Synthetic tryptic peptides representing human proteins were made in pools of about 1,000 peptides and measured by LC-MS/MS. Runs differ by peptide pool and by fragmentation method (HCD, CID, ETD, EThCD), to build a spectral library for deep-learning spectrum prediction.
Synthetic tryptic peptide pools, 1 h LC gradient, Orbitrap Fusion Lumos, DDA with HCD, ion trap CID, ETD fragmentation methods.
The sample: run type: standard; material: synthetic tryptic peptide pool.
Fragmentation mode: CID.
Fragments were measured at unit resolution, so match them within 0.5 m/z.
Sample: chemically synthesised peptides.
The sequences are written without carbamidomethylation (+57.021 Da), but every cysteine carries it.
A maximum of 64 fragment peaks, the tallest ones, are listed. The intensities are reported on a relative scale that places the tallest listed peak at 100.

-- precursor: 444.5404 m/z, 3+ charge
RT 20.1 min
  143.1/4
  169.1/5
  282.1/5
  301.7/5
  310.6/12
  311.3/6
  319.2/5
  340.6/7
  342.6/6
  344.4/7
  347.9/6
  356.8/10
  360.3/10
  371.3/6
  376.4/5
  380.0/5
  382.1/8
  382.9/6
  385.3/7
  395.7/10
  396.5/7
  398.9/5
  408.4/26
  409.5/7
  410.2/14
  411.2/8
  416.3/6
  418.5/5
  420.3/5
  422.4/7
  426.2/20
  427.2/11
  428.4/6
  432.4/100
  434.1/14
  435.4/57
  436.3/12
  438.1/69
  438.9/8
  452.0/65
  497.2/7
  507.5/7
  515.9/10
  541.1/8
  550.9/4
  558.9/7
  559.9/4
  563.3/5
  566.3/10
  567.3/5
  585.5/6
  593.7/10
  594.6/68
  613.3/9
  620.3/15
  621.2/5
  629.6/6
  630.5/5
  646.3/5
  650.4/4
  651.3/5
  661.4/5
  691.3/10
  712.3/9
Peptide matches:
1) EHQFAVGEDSGR	high, 99%
Calculated monoisotopic mass: 1330.5902 Da | Backbone bonds with an ion: 6 of 11 | Observed mass: 1330.599 Da | Stretches of unproven order: E1-F4, S10-R12
Ions assigned: y3 = 319.2 | y4 = 434.1 | y5 = 563.3 | y6 = 620.3 | y6++ = 310.6 | y7++ = 360.3 | y8++ = 395.7 | b5 = 613.3 | b6 = 712.3 | b6++ = 356.8 | y6 13C = 621.2